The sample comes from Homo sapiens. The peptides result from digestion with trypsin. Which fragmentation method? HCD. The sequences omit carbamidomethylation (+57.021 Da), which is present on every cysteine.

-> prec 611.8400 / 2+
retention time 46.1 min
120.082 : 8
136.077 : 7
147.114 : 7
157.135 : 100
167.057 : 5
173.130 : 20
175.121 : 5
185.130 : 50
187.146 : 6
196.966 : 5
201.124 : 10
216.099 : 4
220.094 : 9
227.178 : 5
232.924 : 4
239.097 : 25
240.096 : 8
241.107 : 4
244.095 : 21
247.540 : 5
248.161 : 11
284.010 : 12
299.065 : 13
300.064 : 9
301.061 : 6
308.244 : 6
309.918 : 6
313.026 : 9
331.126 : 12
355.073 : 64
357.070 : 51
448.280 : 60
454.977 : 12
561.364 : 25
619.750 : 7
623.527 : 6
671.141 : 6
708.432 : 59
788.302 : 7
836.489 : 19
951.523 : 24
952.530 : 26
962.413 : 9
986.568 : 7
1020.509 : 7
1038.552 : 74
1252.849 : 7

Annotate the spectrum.
147.114 [y1+ +K], 248.161 [y2+ +T], 448.280 [y4+ +SL], 561.364 [y5+ +I], 708.432 [y6+ +F], 836.489 [y7+ +Q], 951.523 [y8+ +N[+0.9840]], 1038.552 [y9+ +S], 185.130 [b2+ +AL], 157.135 [a2+], 173.130 [internal-LS-CO], 201.124 [internal-LS], 216.099 [internal-N[+0.9840]Q-CO], 244.095 [internal-N[+0.9840]Q], 331.126 [internal-SN[+0.9840]Q], 120.082 [immonium F], 952.530 [y8+ isotope]

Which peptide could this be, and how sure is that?
ALSN[+0.9840]QFISLTK
How sure: confident, 98%

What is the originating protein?
Testis-expressed protein 26 (TEX26, Q8N6G2), residues 138 to 148.